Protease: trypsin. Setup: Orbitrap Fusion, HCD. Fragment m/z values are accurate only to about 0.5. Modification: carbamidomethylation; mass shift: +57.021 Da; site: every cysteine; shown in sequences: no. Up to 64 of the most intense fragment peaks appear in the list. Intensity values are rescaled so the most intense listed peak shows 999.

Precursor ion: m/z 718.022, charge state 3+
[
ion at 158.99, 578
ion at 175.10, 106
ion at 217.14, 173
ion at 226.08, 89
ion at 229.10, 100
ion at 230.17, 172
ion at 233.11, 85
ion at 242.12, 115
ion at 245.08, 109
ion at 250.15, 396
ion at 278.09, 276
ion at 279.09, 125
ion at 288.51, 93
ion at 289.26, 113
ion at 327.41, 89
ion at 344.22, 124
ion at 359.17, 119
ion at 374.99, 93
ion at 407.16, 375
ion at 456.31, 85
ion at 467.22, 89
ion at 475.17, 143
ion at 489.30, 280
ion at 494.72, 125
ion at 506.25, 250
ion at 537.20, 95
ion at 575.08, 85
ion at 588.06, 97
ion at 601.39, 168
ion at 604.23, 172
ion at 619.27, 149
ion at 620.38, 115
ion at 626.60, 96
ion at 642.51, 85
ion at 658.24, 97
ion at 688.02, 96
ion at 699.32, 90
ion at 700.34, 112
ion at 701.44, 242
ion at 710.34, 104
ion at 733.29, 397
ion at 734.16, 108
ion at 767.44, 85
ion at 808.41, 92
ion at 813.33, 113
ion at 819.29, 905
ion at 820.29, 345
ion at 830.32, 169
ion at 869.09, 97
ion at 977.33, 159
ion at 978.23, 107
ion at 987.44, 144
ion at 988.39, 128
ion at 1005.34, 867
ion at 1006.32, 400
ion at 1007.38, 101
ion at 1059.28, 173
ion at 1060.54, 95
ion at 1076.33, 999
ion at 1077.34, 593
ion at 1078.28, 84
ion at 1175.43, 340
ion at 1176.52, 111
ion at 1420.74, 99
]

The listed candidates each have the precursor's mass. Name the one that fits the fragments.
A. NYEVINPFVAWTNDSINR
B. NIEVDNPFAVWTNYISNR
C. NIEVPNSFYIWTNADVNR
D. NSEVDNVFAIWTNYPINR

Candidate A. Count the b and y ions that match: 19 for A, 6 for B, 7 for C and 4 for D.

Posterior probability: 0.99
Explained peaks:
mz,ion
1076.33,y(9)+ or b(9)+
819.29,y(7)+
1005.34,y(8)+
158.99,Imm-W
1006.32,y(8)+ isotope
733.29,b(6)+
250.15,a(2)+
407.16,b(3)+
820.29,y(7)+ isotope
1175.43,y(10)+
489.30,y(4)+
278.09,b(2)+
506.25,b(4)+
604.23,y(5)+
830.32,b(7)+
977.33,b(8)+
619.27,b(5)+
987.44,y(8)-H2O+
813.33,b(7)-NH3+
289.26,y(2)+
700.34,y(6)-H2O+
1176.52,y(10)+ isotope
245.08,y(4)++
734.16,b(6)+ isotope
978.23,b(8)+ isotope
175.10,y(1)+
710.34,y(12)++
658.24,b(11)-H2O++
767.44,y(13)++